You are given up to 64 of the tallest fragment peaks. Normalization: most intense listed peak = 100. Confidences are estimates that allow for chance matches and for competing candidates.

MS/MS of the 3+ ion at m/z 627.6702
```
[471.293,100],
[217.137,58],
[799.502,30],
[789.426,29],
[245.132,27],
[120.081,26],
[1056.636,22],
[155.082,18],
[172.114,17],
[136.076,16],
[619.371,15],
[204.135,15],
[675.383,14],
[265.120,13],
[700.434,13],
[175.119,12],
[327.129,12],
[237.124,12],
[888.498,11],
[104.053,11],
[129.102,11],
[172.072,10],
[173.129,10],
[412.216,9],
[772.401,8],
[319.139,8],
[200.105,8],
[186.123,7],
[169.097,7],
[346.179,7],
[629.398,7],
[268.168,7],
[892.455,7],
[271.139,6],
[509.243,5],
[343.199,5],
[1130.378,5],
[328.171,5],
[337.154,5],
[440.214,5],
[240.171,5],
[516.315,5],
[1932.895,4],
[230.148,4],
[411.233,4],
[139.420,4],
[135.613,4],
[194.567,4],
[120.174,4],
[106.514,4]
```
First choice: MLTYIGNVTVNGFPGIGK
Probability: 0.99
Modifications: none; Formula: C86H137N21O24S; Calculated monoisotopic mass: 1879.9866 Da; Intensity explained: 66%; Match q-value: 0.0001
Assigned peaks:
mz,ion
104.053,imm M
120.081,imm F
129.102,y_1-H2O
136.076,imm Y
155.082,internal PG
172.072,internal GN
186.123,y_2-H2O
204.135,y_2
217.137,a_2
237.124,internal TY-CO
245.132,b_2
265.120,internal TY
268.168,internal PGI
271.139,internal GNV
319.139,internal NGF
328.171,b_3-H2O
346.179,b_3
471.293,y_5
509.243,b_4
675.383,y_7
772.401,y_8-NH3
789.426,y_8
888.498,y_9
892.455,b_8

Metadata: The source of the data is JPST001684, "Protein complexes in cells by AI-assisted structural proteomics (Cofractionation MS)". The sample analysed here came from Bacillus subtilis subsp. subtilis str. 168. Recorded for this sample: strain: 168. Digestion of the proteins employed trypsin. The instrument was Q Exactive.